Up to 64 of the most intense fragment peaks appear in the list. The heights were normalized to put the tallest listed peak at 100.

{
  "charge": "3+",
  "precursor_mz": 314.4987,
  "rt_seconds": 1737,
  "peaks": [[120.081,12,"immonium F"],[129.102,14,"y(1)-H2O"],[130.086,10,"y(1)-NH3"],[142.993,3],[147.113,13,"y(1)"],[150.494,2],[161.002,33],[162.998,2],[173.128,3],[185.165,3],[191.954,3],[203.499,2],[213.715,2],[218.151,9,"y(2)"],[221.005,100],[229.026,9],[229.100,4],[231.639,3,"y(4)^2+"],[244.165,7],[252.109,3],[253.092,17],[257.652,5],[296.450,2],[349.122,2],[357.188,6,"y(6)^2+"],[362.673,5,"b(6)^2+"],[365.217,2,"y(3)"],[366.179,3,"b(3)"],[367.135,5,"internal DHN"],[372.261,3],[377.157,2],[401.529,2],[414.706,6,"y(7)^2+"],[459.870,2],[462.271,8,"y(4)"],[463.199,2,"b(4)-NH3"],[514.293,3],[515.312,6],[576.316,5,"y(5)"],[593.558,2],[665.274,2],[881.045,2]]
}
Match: IDHNPFAK
Conf.: 0.99
Precursor error: -2.5 ppm
Explained intensity: 31%
Bonds covered: 7 of 7

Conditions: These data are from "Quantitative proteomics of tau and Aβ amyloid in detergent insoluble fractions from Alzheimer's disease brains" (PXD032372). The specimen is from Homo sapiens. Sample conditions: material: frontal cortex; clinical group: Alzheimer's disease. Cleaved with trypsin. Measured on Orbitrap Eclipse (HCD).